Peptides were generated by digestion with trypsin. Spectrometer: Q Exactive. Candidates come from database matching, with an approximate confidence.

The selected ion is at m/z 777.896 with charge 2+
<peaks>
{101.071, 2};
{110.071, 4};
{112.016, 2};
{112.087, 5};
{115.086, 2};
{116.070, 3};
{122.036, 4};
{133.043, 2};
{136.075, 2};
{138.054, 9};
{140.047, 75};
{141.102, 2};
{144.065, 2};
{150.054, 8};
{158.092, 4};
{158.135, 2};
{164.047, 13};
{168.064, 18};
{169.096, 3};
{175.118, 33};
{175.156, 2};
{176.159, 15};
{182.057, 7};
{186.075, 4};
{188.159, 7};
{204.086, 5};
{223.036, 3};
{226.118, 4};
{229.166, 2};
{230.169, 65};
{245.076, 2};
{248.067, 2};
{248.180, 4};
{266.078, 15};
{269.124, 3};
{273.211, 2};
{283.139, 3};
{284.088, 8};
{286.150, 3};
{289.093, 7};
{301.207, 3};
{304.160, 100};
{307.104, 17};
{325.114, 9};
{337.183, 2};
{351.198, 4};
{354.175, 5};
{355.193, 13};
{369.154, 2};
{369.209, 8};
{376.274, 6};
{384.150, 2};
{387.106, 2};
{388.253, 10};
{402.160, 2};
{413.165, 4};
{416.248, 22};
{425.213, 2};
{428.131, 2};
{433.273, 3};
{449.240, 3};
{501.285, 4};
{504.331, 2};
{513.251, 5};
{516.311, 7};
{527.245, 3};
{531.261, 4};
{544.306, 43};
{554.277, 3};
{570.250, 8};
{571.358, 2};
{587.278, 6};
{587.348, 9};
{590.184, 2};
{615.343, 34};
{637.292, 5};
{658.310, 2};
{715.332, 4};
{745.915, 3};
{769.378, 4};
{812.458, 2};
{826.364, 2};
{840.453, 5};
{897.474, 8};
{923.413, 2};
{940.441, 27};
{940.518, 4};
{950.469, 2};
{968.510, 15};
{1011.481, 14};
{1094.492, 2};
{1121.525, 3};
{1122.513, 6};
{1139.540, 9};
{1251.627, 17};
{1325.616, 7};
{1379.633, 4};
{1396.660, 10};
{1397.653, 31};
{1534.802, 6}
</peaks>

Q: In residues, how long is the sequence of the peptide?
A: 12 residues.

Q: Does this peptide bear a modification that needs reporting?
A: Yes. Modification(s): a TMT 6/10/11-plex tag on the N-terminus.

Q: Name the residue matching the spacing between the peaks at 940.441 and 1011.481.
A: A residue mass of 71.037, that of alanine (A), matches the observed gap of 71.040.

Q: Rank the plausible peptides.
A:
#1 [TMT6plex]-WQAPQGAPADER	0.99

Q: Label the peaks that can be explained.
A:
  101.071 immonium Q
  112.087 immonium R-NH3
  141.102 internal-AP-CO
  158.092 y1-NH3
  169.096 internal-AP
  175.118 y1
  226.118 internal-PQ
  230.169 cleaved tag
  245.076 internal-DE
  283.139 internal-PQG
  286.150 y2-H2O
  304.160 y2
  354.175 internal-APQG
  388.253 a1
  402.160 y3-NH3
  413.165 internal-PADE
  416.248 b1
  425.213 internal-QAPQ
  516.311 a2
  544.306 b2
  570.250 y5-NH3
  587.278 y5
  587.348 a3
  615.343 b3
  658.310 y6
  715.332 y7
  769.378 p-NH3++
  812.458 a5
  826.364 y8-NH3
  840.453 b5
  897.474 b6
  923.413 y9-NH3
  940.441 y9
  940.518 a7
  968.510 b7
  1011.481 y10
  1121.525 y11-H2O
  1122.513 y11-NH3
  1139.540 y11
  1251.627 b10

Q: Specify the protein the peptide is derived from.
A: Fibronectin type-III domain-containing protein (NEMVEDRAFT_v1g240570, A7RTI0), residues 129 to 140.

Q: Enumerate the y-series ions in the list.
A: y1, y2, y5, y6, y7, y9, y10 and y11.